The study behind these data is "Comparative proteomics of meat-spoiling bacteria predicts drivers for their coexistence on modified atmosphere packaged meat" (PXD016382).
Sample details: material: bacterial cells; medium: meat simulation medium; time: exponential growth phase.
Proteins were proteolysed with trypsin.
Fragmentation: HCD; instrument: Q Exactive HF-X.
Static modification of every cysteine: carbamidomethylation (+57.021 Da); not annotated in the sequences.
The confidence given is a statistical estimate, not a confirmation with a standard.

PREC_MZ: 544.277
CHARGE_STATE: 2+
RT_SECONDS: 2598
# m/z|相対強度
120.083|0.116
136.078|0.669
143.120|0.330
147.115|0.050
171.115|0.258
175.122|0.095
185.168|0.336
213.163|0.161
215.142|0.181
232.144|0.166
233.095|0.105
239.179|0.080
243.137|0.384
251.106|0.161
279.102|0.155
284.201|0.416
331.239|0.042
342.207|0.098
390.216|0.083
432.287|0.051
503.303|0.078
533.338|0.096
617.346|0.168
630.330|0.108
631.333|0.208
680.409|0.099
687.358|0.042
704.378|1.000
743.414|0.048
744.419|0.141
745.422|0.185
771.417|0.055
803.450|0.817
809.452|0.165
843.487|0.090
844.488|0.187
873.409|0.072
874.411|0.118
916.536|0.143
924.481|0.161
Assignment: YDEFTTALK
Probability correct: 99%
Competing matches: -
Elemental formula: C50H74N10O17
Calculated mass: 1086.5233 Da
Matched intensity: 22%
Backbone bonds with an ion: 7 of 8
From protein: ATP-dependent zinc metalloprotease FtsH (ftsH, A0A1D2KGM4)
Protein's organism: Brochothrix thermosphacta
Neutral mass: 1086.539 Da
Residues whose order the peaks leave open: A7-L8
Identified fragments: 120.083 [F immonium], 136.078 [Y immonium], 147.115 [y1], 251.106 [a2], 279.102 [b2], 331.239 [y3], 432.287 [y4], 533.338 [y5], 680.409 [y6], 809.452 [y7], 924.481 [y8]